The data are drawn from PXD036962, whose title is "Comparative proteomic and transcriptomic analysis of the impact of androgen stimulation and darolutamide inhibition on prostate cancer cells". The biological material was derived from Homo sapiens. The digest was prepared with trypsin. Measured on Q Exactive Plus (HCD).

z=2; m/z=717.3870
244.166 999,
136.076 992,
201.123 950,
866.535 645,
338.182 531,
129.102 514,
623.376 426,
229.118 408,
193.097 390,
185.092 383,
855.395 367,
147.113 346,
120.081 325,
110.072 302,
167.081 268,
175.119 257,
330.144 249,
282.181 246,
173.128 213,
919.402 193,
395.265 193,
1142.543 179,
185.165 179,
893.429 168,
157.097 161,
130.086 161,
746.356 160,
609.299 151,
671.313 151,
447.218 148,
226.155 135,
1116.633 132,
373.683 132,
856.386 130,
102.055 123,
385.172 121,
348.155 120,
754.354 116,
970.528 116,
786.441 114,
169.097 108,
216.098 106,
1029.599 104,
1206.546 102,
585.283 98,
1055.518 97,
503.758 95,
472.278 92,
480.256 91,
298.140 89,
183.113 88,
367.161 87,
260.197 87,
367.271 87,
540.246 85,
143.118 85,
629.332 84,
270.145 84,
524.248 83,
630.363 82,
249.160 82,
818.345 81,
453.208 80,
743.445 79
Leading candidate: GYPSYPALIIDPK
Confidence in the match: 99%
Modifications: none
Chemical formula: C69H104N14O19
Monoisotopic mass: 1432.7602 Da
Precursor mass error: -0.5 ppm
Matched intensity: 41%
Bonds covered: 6 of 12
Measured neutral mass: 1432.759 Da
Order taken from the database: G1-P3, P6-I9, I10-D11
Marked peaks: y(1)-H2O+ (129.102); y(1)-NH3+ (130.086); imm. Y (136.076); y(1)+ (147.113); a(2)+ (193.097); y(2)-H2O+ (226.155); y(2)+ (244.166); internal-PAL (282.181); internal-YPS-H2O (330.144); internal-YPS (348.155); internal-PALI (395.265); y(4)+ (472.278); internal-PALIID (623.376); internal-PSYPAL (629.332); y(8)+ (866.535); y(9)+ (1029.599); y(10)+ (1116.633)
Looks chimeric with: DISSITM(+15.99)FADYR, 2+, precursor 717.83. Ions: y(1)+ (175.119); b(2)+ (229.118); y(2)+ (338.182); y(3)+ (453.208); y(4)+ (524.248); y(5)+ (671.313); y(7)+ (919.402); y(10)+ (1206.546)